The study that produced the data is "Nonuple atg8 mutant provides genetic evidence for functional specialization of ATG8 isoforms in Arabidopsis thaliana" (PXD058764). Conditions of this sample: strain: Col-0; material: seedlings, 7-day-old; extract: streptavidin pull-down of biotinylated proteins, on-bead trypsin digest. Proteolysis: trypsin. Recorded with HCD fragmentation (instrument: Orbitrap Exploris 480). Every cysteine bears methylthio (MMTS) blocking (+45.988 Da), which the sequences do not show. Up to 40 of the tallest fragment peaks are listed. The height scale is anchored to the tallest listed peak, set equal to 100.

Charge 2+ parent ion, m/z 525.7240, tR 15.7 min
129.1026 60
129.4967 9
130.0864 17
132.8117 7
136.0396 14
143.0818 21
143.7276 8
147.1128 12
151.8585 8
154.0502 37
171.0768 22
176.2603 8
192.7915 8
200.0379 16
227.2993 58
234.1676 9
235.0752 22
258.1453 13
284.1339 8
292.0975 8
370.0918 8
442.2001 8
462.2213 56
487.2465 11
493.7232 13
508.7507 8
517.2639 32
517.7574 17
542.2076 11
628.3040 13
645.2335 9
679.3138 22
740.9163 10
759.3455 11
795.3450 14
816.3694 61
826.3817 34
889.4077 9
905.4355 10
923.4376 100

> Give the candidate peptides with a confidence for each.
SM(ox)GMESHQK
Certainty: very likely, 90%

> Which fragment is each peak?
129.1026,y1-18
130.0864,y1-17
147.1128,y1
171.0768,b2-64
235.0752,b2
258.1453,y2-17
292.0975,b3
493.7232,precursor-64(2+)
628.3040,y5
759.3455,y6
816.3694,y7